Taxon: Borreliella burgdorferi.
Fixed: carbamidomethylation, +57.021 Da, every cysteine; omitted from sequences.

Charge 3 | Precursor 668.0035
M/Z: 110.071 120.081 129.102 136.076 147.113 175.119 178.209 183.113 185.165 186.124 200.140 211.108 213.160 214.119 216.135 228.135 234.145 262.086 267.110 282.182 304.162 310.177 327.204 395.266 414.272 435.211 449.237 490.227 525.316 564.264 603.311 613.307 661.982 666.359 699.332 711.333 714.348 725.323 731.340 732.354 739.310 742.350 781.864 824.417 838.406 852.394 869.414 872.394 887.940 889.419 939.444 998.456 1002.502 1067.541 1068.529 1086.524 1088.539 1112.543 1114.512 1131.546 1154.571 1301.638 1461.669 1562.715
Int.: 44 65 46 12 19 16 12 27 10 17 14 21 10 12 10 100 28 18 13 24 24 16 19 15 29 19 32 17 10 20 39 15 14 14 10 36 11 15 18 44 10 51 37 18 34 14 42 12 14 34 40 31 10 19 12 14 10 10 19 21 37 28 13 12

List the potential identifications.
LNVLTCFSKDIFDSQSK - confident, 99%

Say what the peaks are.
120.081: immonium F
129.102: y1-H2O
147.113: y1
185.165: internal-VL-CO
186.124: internal-NV-CO
200.140: a2
211.108: b2-NH3
213.160: internal-VL
214.119: internal-NV
216.135: y2-H2O
228.135: b2
234.145: y2
262.086: internal-TC
310.177: b3-NH3
327.204: b3
449.237: y4
564.264: y5
711.333: y6
731.340: y12²⁺
781.864: y13²⁺
824.417: y7
838.406: y14²⁺
887.940: y15²⁺
939.444: y8
1067.541: y9
1068.529: y9 13C
1154.571: y10
1301.638: y11
1461.669: y12
1562.715: y13

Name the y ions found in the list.
y1, y2, y4, y5, y6, y7, y8, y9, y10, y11, y12, y13, y14 and y15.

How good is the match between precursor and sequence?
theoretical_mz=668.0032; error=+0.5 ppm.

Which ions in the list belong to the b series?
b2 and b3.

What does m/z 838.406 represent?
The ion y14²⁺ accounts for m/z 838.406: the last 14 residues (LTCFSKDIFDSQSK), charge 2+.